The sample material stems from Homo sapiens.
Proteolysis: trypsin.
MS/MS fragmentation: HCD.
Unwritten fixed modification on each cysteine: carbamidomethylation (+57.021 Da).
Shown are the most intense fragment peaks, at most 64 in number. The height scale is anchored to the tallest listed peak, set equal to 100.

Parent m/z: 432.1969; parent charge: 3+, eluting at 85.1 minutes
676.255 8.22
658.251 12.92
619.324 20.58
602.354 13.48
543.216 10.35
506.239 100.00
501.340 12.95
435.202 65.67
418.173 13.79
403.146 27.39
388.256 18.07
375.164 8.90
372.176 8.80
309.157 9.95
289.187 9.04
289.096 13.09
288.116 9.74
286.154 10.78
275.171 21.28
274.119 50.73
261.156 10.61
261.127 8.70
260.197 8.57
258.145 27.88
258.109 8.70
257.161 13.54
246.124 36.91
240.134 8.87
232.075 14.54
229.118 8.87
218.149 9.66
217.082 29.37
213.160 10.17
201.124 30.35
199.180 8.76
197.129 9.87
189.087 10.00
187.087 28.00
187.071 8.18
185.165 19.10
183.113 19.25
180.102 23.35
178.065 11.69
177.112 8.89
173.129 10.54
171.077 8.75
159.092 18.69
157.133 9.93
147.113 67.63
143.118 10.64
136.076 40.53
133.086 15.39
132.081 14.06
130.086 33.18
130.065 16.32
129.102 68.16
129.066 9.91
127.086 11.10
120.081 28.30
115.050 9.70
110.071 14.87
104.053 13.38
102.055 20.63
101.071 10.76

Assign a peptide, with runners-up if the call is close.
SWTDADLACQK - 0.99

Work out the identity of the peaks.
101.071 Q immonium | 129.102 y(1)-H2O | 130.086 y(1)-NH3 | 147.113 y(1) | 159.092 W immonium | 246.124 a(2) | 257.161 y(2)-H2O | 258.145 y(2)-NH3 | 274.119 b(2) | 275.171 y(2) | 375.164 b(3) | 403.146 internal TDAD | 418.173 y(3)-NH3 | 435.202 y(3) | 506.239 y(4) | 543.216 b(5)-H2O | 619.324 y(5) | 658.251 b(6)-H2O | 676.255 b(6)

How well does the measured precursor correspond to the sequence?
m/z calculated: 432.1959. Resulting error: +2.3 ppm.

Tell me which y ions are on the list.
y1, y2, y3, y4 and y5.

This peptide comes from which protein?
Regenerating islet-derived protein 3-alpha (REG3A, Q06141), residues 60 to 70.